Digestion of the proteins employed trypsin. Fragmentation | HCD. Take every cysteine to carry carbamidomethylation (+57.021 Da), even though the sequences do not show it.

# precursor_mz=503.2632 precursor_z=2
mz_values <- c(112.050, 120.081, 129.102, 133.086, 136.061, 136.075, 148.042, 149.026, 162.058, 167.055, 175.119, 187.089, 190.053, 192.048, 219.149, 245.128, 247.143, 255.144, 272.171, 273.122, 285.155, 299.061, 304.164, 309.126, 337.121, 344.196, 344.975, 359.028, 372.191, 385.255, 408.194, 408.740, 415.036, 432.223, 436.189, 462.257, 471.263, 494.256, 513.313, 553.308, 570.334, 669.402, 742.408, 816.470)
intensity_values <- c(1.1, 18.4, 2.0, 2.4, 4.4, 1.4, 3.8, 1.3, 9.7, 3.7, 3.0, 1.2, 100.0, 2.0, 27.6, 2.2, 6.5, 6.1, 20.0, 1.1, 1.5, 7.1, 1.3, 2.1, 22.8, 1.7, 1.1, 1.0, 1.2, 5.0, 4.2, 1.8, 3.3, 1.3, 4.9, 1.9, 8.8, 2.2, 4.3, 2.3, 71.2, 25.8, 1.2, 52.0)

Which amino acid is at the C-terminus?
R (arginine).

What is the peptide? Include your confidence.
[Acetyl]-M[Oxidation]FVGQIPR (99%)

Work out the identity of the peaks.
120.081,imm. F
162.058,a_1
175.119,y_1
190.053,b_1
219.149,FV-CO internal
247.143,FV internal
255.144,y_2-NH3
272.171,y_2
273.122,b_2-CH4SO
285.155,VGQ internal
304.164,FVG internal
309.126,a_2
337.121,b_2
372.191,b_3-CH4SO
385.255,y_3
408.194,a_3
408.740,y_7^2
432.223,FVGQ internal
436.189,b_3
471.263,precursor-CH4SO^2
494.256,precursor-H2O^2
513.313,y_4
553.308,y_5-NH3
570.334,y_5
669.402,y_6
816.470,y_7

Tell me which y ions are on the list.
y1, y2, y3, y4, y5, y6 and y7.

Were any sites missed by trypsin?
None.

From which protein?
CUGBP Elav-like family member 2 (CELF2, O95319), residues 42 to 49.